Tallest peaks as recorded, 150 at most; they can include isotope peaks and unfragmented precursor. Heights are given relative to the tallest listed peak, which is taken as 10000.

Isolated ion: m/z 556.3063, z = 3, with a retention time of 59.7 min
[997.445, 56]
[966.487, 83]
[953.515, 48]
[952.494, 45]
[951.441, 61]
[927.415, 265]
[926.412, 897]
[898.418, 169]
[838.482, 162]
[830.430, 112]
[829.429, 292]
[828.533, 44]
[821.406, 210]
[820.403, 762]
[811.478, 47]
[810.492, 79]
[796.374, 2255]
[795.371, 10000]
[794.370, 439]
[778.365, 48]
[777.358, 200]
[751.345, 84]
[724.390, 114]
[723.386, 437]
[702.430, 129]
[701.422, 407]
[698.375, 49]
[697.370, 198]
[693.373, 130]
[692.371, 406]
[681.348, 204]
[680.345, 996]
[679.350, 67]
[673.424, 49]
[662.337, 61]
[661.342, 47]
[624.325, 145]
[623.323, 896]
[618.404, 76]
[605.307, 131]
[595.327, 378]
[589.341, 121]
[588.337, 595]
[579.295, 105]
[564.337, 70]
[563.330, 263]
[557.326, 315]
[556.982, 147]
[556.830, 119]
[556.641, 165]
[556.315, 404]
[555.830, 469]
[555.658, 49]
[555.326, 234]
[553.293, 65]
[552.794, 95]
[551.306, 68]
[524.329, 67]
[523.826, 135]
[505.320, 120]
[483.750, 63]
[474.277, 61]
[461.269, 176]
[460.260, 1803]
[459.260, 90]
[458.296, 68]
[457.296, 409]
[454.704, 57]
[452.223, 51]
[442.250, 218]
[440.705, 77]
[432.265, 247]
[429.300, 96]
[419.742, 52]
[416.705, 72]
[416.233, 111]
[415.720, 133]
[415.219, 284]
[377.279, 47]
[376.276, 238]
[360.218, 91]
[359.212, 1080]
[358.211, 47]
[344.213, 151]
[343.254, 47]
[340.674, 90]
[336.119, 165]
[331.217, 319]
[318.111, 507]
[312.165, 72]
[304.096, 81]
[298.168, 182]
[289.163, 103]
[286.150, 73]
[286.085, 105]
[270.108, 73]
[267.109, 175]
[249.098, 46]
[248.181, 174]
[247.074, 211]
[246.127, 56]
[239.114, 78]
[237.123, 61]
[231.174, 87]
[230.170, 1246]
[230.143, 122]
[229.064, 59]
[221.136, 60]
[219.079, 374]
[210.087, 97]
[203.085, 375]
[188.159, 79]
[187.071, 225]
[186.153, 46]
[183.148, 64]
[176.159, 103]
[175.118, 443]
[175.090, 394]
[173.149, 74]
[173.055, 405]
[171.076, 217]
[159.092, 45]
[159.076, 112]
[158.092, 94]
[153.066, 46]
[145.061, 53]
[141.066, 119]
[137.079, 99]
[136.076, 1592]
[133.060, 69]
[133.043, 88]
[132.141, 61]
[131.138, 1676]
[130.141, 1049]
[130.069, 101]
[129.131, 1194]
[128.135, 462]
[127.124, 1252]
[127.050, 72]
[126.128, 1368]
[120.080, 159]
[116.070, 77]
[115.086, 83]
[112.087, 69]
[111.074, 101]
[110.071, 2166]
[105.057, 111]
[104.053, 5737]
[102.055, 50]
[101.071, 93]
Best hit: (tmt)-NLMLHHEFLQR
Match probability: 0.99
Other contenders: none close
Molecular formula: C72[13C]4H120N21[15N]O18S | Theoretical neutral mass: 1665.8976 Da | Precursor error: -0.3 ppm | Share of listed intensity explained: 39% | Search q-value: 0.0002 | Protein match: Complement component C8 beta chain (C8B, F1N102)
Assigned peaks: 175.118: y1, 563.330: y4, 692.371: y5, 829.429: y6, 415.219: y6^2+, 966.487: y7, 483.750: y7^2+, 344.213: b1, 457.296: b2, 588.337: b3, 701.422: b4, 838.482: b5, 419.742: b5^2+, 552.794: b7^2+, 158.092: y1-NH3, 286.150: y2-NH3, 429.300: a2, 673.424: a4, 101.071: imm. Q, 102.055: imm. E, 104.053: imm. M, 110.071: imm. H, 112.087: imm. R-NH3, 120.080: imm. F, 230.170: whole tag, 126.128: reporter, 127.124: reporter, 128.135: reporter, 129.131: reporter, 130.141: reporter, 131.138: reporter, 105.057: imm. M iso1, 111.074: imm. H iso1, 132.141: reporter iso1, 231.174: whole tag iso1, 415.720: y6^2+ iso1, 458.296: b2 iso1, 553.293: b7^2+ iso1, 564.337: y4 iso1, 589.341: b3 iso1, 693.373: y5 iso1, 702.430: b4 iso1, 830.430: y6 iso1

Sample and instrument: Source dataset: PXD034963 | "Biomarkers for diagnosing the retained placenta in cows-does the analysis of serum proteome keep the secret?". Sample organism: Bos taurus. Recorded for this sample: material: serum; time: 12-24 h after calving; mixed groups: retained placenta and physiologic puerperium samples plus pooled internal standard. For digestion, trypsin was used. The instrument was Q Exactive.